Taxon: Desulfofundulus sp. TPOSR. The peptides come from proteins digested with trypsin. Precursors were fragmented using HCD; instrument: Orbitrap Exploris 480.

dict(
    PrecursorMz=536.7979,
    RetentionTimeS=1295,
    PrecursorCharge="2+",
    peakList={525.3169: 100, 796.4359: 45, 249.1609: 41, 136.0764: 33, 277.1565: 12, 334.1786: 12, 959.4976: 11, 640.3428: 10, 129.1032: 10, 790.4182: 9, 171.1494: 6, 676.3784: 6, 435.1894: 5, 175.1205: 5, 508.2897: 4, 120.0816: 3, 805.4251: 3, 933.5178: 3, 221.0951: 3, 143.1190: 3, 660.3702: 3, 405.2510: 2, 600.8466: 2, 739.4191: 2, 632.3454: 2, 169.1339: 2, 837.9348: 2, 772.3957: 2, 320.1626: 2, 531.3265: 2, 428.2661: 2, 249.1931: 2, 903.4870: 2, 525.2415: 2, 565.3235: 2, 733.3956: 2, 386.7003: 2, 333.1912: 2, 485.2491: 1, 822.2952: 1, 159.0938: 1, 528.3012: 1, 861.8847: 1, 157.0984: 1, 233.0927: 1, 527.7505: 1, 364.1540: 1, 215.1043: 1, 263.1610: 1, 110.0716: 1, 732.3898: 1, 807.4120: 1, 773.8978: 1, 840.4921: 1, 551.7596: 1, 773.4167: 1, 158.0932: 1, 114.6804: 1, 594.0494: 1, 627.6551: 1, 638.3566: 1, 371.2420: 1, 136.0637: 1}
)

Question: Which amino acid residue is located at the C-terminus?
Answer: R (arginine).

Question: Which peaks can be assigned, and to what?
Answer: 525.32 y5, 796.44 y8, 249.16 a2, 136.08 immonium Y, 277.16 b2, 334.18 b3, 959.50 y9, 640.34 y6, 129.10 internal GV-CO, 435.19 internal YGVD, 175.12 y1, 508.29 y5-NH3, 221.10 internal YG, 739.42 y7, 320.16 internal YGV, 428.27 y4, 157.10 internal GV, 215.10 internal VD, 263.16 y5^2+, 158.09 y1-NH3, 371.24 y3

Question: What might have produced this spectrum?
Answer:
1. LYGVDPGPVR (99%)